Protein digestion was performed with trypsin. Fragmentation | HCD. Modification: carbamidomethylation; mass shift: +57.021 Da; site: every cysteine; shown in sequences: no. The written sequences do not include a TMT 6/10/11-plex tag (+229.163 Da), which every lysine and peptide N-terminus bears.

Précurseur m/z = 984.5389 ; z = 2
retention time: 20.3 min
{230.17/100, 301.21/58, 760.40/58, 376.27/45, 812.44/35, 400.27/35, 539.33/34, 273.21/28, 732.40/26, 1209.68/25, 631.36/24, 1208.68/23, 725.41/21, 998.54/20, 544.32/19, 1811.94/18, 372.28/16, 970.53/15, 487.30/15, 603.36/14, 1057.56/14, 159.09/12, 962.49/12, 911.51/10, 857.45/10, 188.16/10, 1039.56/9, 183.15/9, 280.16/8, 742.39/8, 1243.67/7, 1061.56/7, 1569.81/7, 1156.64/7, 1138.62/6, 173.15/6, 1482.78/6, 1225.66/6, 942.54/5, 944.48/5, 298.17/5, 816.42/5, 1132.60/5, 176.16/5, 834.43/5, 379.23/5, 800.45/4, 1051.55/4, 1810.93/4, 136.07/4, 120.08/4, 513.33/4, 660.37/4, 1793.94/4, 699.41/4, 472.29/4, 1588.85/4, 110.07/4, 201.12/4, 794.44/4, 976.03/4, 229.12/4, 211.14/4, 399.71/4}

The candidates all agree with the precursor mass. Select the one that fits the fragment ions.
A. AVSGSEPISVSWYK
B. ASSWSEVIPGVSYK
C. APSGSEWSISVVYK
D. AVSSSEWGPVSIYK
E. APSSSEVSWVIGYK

The answer is A, AVSGSEPISVSWYK. Totals of matched b and y ions: 19 for A, 5 for B, 5 for C, 6 for D and 4 for E.

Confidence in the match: 99%
Explained peaks: 376.27 [y1+], 539.33 [y2+], 725.41 [y3+], 812.44 [y4+], 911.51 [y5+], 998.54 [y6+], 1208.68 [y8+], 834.43 [y13++], 301.21 [b1+], 400.27 [b2+], 487.30 [b3+], 544.32 [b4+], 631.36 [b5+], 760.40 [b6+], 857.45 [b7+], 970.53 [b8+], 1057.56 [b9+], 1156.64 [b10+], 1243.67 [b11+], 794.44 [y4-H2O+], 742.39 [b6-H2O+], 1039.56 [b9-H2O+], 1138.62 [b10-H2O+], 1225.66 [b11-H2O+], 273.21 [a1+], 372.28 [a2+], 603.36 [a5+], 732.40 [a6+], 942.54 [a8+], 976.03 [precursor-NH3++], 183.15 [internal PI-CO], 201.12 [internal IS], 211.14 [internal PI], 280.16 [internal PIS-H2O], 298.17 [internal PIS], 136.07 [immonium Y], 159.09 [immonium W], 230.17 [whole tag], 1209.68 [y8+ M+1]